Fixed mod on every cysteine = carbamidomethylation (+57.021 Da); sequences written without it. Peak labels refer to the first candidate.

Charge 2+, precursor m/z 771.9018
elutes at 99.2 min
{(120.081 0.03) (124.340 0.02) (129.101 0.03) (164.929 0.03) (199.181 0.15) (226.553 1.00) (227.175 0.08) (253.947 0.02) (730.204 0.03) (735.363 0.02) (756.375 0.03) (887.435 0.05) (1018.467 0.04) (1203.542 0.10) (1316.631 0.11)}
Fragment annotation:
- y5, 756.375
- y6, 887.435
- y7, 1018.467
- y10, 1203.542
- y11, 1316.631
- b2, 227.175
- a2, 199.181
- imm. F, 120.081
Top candidate: IIIGGAMMFTFWR
Chance of being right: 90%
Mods: none; Chemical formula: C74H111N17O15S2; Intensity explained: 34%; Bonds covered: 5 of 12; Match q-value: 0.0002; Source protein: Phosphoglycerate kinase (pgk, A0A1M7T5Y9); Location: 215-227; Protein's organism: Fervidobacterium gondwanense; Neutral mass: 1541.789 Da; Stretches of unproven order: G4-A6, F9-R13

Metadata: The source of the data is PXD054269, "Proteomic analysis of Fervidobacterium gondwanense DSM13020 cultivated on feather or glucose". Source organism: Fervidobacterium gondwanense DSM 13020. Proteins were proteolysed with trypsin. These spectra were measured on Orbitrap Exploris 480.